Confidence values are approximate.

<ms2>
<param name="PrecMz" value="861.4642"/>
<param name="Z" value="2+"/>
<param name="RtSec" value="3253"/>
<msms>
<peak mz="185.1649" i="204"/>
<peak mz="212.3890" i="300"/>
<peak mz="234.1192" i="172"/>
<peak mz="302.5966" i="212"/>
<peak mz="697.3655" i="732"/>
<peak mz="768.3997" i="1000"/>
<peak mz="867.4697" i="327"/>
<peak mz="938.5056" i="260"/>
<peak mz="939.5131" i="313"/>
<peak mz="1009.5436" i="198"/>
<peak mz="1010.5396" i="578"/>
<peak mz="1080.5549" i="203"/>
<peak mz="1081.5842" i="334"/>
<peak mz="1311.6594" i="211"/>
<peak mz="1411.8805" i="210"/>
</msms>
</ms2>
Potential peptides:
1. VLAGATEAAAVAPAPAGER - very likely
Precursor mass error: +1.8 ppm
Matched intensity: 52%
Bond coverage: 5 of 18
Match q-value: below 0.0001
Neutral mass: 1720.914 Da
Fragment ions: 185.1649 is a2, 697.3655 is y7, 768.3997 is y8, 867.4697 is y9, 938.5056 is y10, 1009.5436 is y11

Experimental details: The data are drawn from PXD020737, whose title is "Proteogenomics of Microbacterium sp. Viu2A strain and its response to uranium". Sample origin: Microbacterium sp. Conditions of this sample: strain: Viu2A. The protease here was trypsin. The experiment used Q Exactive HF as its mass spectrometer.